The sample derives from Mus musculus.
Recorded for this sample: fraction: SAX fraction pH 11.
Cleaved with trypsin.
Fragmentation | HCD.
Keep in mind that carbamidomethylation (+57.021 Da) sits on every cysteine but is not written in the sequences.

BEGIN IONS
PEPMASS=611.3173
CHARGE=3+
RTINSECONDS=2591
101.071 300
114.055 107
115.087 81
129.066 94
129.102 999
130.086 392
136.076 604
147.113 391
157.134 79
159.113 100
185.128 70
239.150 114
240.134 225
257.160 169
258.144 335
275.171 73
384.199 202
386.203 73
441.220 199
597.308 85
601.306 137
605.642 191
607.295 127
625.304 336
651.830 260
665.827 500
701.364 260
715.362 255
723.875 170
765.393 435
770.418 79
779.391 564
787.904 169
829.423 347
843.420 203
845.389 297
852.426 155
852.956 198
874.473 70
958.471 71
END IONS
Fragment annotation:
| m/z | ion |
|---|---|
| 147.113 | y1 +K |
| 275.171 | y2 +Q |
| 874.473 | y7 |
| 114.055 | b1 +[Acetyl]-A |
| 384.199 | b3 +NR |
| 441.220 | b4 +G |
| 625.304 | b6 +PS |
| 845.389 | b8 +YG |
| 958.471 | b9 +L |
| 601.306 | b11 2+ +SR |
| 665.827 | b12 2+ +E |
| 715.362 | b13 2+ +V |
| 779.391 | b14 2+ +Q |
| 843.420 | b15 2+ +Q |
| 129.102 | y1-H2O |
| 130.086 | y1-NH3 |
| 257.160 | y2-H2O |
| 258.144 | y2-NH3 |
| 386.203 | y3-NH3 |
| 770.418 | y6-NH3 |
| 607.295 | b6-H2O |
| 597.308 | a6 |
| 605.642 | parent-NH3 3+ |
| 101.071 | imm Q |
| 136.076 | imm Y |
Putative peptide: [Acetyl]-ANRGPSYGLSREVQQK [0.99]
Modifications: acetylation on the N-terminus | Mass error: -2.0 ppm | Backbone bonds with an ion: 11 of 15 | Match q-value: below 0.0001 | Source protein: Transgelin-2 (Tagln2, Q9WVA4) | Species: Mus musculus | Stretches of unproven order: N2-R3, P5-S6, Y7-G8, S10-R11